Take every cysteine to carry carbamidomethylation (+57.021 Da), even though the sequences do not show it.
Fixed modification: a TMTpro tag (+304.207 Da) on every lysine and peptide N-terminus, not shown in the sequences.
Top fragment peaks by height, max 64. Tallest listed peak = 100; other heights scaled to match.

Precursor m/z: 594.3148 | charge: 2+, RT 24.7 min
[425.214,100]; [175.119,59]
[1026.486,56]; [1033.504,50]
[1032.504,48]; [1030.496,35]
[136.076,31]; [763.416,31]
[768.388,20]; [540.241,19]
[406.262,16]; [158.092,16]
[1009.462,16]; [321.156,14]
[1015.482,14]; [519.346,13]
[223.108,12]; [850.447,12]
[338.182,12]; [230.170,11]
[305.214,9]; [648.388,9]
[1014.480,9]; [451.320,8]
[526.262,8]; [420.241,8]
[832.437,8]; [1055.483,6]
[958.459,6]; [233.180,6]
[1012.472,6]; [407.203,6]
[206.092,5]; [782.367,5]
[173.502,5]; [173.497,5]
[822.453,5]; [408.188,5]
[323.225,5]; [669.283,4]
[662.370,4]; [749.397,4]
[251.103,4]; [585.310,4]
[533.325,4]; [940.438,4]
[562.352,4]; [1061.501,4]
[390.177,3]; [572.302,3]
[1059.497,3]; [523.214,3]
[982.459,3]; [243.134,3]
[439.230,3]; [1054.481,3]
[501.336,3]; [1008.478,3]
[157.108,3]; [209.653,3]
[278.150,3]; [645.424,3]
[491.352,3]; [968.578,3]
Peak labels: y1 (175.119); imm. Y (136.076); y6 (768.388); y1-NH3 (158.092); y2-NH3 (321.156); b5 (850.447); y2 (338.182); intact tag (305.214); y4 (526.262); b1 (420.241); b5-H2O (832.437); a5 (822.453); b3 (662.370); b4 (749.397); precursor-H2O++ (585.310); b2 (533.325); y3 (439.230); y1-H2O (157.108)
Sequence: DIESTYR
Assignment confidence: very high, 99%
PTMs: only the fixed ones
Elemental formula: C45[13C]7H83N11[15N]2O18
Calculated mass: 1186.6155 Da
Intensity explained: 28%
Backbone bonds with an ion: 6 of 6
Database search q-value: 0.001
Protein: dual-specificity kinase (Clk4, A0ABK0LU04)
Neutral mass: 1186.615 Da

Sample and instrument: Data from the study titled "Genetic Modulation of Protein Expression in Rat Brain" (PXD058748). Derived from Rattus norvegicus. Sample details: material: whole brain. The protease used was trypsin. Setup: Orbitrap Fusion, HCD.